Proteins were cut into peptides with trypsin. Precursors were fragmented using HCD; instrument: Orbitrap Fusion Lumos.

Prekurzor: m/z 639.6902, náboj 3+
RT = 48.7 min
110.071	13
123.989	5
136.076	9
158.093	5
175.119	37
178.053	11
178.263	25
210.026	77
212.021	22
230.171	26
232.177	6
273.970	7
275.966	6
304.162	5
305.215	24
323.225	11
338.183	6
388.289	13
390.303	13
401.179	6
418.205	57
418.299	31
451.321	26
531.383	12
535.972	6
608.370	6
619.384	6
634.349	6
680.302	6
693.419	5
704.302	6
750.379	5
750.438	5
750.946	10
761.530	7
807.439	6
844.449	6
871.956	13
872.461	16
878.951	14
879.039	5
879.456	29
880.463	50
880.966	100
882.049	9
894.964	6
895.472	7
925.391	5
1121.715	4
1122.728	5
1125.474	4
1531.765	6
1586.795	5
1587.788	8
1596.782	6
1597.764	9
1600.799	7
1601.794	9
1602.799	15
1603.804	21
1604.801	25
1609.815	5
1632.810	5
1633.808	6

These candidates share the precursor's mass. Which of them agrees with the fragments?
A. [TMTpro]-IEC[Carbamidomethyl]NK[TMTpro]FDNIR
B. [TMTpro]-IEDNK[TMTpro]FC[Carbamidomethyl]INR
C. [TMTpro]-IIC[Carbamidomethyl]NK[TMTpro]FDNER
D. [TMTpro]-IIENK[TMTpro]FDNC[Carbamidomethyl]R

Final answer: C, [TMTpro]-IIC[Carbamidomethyl]NK[TMTpro]FDNER. Matches (b and y ions) = 4 for A, 4 for B, 9 for C and 5 for D.

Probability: 0.99
Ions assigned: 175.119 (y1); 304.162 (y2); 418.205 (y3); 680.302 (y5); 750.379 (y9++); 418.299 (b1); 531.383 (b2); 619.384 (b5++); 750.438 (b7++); 158.093 (y1-NH3); 401.179 (y3-NH3); 390.303 (a1); 305.215 (intact tag)